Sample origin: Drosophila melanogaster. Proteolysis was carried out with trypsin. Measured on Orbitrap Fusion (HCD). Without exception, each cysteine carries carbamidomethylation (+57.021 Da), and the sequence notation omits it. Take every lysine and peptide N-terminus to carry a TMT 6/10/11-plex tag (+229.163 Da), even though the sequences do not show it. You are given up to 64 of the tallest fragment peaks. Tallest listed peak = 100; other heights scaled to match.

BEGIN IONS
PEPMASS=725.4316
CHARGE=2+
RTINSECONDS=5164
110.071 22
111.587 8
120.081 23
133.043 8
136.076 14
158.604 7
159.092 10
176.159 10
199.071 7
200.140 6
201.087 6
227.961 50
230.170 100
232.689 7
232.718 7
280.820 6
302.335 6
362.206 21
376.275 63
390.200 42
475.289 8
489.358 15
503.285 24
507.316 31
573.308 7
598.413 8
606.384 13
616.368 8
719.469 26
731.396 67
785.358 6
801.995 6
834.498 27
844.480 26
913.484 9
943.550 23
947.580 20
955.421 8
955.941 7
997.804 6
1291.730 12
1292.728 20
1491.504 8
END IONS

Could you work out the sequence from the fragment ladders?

The precursor at m/z 725.4316 with charge 2+ has a neutral mass of 1448.849 Da.

Reading from the C-terminal end, the y series starts at water plus a proton (19.018):
y1 376.275: +357.257 = K(+229.16)
y2 507.316: +131.041 = M
y3 606.384: +99.068 = V
y4 719.469: +113.085 = L/I
y5 834.498: +115.029 = D
y6 947.580: +113.082 = L/I
Step from the final y ion to the whole peptide (MH+): 502.28 = perhaps C(+57.02) + L/I, or S + W, after taking off the terminal +229.16 (order unknown)

Starting from a proton (1.007), the b series reads from the N-terminus:
b1 390.200: +389.193 = C(+57.02) with the terminal +229.16
b2 503.285: +113.085 = L/I
b3 616.368: +113.083 = L/I
b4 731.396: +115.028 = D
b5 844.480: +113.084 = L/I
b6 943.550: +99.070 = V
How far from the last b ion to MH+ minus water? 488.30 = perhaps K(+229.16) + M (order unknown)

The spectrum matches CIIDLVMK, whose calculated mass is 1448.850 Da. The ladders do not distinguish L from I.

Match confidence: 0.99
Fragment assignments:
- 133.04: immonium C(cam)
- 230.17: cleaved tag
- 362.21: a1
- 376.28: y1
- 390.20: b1
- 475.29: a2
- 503.29: b2
- 507.32: y2
- 606.38: y3
- 616.37: b3
- 719.47: y4
- 731.40: b4
- 834.50: y5
- 844.48: b5
- 943.55: b6
- 947.58: y6